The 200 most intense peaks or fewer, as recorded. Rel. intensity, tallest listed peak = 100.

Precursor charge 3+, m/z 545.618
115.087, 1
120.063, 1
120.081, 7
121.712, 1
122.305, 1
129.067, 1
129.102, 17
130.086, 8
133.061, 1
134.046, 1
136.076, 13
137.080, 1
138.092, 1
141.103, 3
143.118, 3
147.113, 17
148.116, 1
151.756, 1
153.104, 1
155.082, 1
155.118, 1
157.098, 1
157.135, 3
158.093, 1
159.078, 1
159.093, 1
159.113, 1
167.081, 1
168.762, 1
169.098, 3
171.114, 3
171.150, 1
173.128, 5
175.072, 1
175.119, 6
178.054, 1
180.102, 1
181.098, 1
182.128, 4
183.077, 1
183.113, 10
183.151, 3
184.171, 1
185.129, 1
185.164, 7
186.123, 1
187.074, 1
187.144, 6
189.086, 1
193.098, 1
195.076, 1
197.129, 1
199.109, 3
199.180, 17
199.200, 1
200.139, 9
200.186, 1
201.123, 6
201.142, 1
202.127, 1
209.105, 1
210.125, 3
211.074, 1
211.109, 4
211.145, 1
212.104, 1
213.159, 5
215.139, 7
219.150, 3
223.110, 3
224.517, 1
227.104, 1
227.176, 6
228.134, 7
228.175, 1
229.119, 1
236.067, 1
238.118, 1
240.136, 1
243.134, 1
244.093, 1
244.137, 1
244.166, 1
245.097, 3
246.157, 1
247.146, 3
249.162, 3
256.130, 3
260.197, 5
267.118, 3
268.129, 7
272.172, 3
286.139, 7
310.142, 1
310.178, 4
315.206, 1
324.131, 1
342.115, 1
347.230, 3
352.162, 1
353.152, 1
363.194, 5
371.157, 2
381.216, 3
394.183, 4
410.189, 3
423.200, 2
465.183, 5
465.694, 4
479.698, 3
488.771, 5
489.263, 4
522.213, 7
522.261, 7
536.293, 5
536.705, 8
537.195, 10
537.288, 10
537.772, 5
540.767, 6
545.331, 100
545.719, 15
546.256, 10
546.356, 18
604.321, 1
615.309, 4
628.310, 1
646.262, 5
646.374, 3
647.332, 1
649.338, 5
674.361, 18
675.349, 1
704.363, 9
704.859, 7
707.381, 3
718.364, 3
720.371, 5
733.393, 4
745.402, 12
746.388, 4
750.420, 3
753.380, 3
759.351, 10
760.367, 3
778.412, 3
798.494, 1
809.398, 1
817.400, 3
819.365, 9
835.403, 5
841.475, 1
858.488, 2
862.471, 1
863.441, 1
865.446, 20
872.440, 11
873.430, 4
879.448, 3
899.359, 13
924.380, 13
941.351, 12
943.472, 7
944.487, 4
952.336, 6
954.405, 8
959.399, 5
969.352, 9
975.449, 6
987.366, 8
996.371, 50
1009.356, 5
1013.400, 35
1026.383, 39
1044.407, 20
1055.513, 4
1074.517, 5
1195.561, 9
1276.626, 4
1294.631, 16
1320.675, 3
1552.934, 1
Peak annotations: y1 +K (147.11), y3 +SE (363.19), y6 +N[Ammonia-loss]GE (646.26), y7 +I (759.35), y8 +L (872.44), y9 +A (943.47), y10^2 +H (540.77), y11 +D (1195.56), y12 +V (1294.63), y13^2 +I (704.36), b2 +QV (228.13), y1-18 (129.10), y1-17 (130.09), y12-18 (1276.63), b2-18 (210.13), b2-17 (211.11), b6-18 (674.36), b6-17 (675.35), b7-18 (745.40), b7-17 (746.39), b8-18 (858.49), b12-17^2 (628.31), a2 (200.14), internal IN[Ammonia-loss]G (268.13), internal DHA (324.13), internal VDH (352.16), internal LIN[Ammonia-loss]G (381.22), internal VDHA (423.20), y1 iso1 (148.12), a2 iso1 (201.14), y13^2 iso1 (704.86)
Proposed peptide: QVIVDHALIN[Ammonia-loss]GESEK (70%) / something else (30%)
Observed mass: 1633.832 Da

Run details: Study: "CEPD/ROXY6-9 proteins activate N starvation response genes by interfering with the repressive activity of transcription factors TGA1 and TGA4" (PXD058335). The sample material stems from Arabidopsis thaliana. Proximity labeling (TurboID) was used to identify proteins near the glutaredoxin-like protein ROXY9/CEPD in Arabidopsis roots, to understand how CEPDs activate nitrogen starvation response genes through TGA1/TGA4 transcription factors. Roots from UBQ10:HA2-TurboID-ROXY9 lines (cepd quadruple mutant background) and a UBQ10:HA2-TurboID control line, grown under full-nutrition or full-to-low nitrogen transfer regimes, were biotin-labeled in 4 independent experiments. Conditions of this sample: strain: Col-0; material: root; treatment: biotin 150 µM, 1 h; extract: streptavidin pull-down of biotinylated proteins. Digestion protease: trypsin. Instrument | Q Exactive HF. Fragments with a clear isotope pattern were recalculated as singly charged ions.